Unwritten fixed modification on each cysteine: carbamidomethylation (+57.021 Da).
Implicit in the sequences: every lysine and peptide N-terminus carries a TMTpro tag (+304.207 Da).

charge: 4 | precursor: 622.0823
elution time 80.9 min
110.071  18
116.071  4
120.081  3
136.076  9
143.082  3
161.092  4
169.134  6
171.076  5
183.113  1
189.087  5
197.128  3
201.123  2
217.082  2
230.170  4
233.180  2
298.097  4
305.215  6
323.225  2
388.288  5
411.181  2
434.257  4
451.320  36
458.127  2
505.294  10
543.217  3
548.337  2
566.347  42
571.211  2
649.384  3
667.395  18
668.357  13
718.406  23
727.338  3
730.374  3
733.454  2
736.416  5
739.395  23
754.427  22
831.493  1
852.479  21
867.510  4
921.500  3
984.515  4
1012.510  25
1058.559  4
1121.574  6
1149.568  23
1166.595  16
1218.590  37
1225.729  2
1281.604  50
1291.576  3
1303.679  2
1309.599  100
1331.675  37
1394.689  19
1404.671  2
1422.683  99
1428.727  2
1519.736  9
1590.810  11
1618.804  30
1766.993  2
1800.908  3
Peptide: EAYALCHCLPVLSTDK
Assignment confidence: confident
Modified residues: only the fixed ones; Chemical formula: C97[13C]14H179N23[15N]4O32S2; Calculated monoisotopic mass: 2484.3002 Da; Intensity explained: 80%; Measured neutral mass: 2484.300 Da
Identified fragments:
m/z 451.320: y1
m/z 566.347: y2
m/z 667.395: y3
m/z 754.427: y4
m/z 867.510: y5
m/z 434.257: b1
m/z 505.294: b2
m/z 668.357: b3
m/z 739.395: b4
m/z 852.479: b5
m/z 1012.510: b6
m/z 1149.568: b7
m/z 1309.599: b8
m/z 1422.683: b9
m/z 1519.736: b10
m/z 1618.804: b11
m/z 548.337: y2-18
m/z 649.384: y3-18
m/z 736.416: y4-18
m/z 1404.671: b9-18
m/z 1800.908: b13-18
m/z 984.515: a6
m/z 1121.574: a7
m/z 1281.604: a8
m/z 1394.689: a9
m/z 1590.810: a11
m/z 161.092: internal ST-28
m/z 169.134: internal PV-28
m/z 171.076: internal ST-18
m/z 183.113: internal LS-18
m/z 189.087: internal ST
m/z 197.128: internal PV
m/z 201.123: internal LS
m/z 217.082: internal TD
m/z 298.097: internal CH
m/z 411.181: internal LCH
m/z 458.127: internal CHC
m/z 571.211: internal LCHC
m/z 110.071: immonium H
m/z 136.076: immonium Y
m/z 305.215: whole tag

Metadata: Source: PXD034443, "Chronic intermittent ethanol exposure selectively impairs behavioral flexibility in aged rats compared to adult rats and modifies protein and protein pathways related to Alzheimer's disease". Material from Rattus norvegicus was analysed. Sample conditions: material: hippocampus; time: young adult (8 weeks old at start); tmt mix: ethanol gavage and water gavage rats; fraction: 6. Cleaved with trypsin. Instrument of acquisition: Q Exactive HF.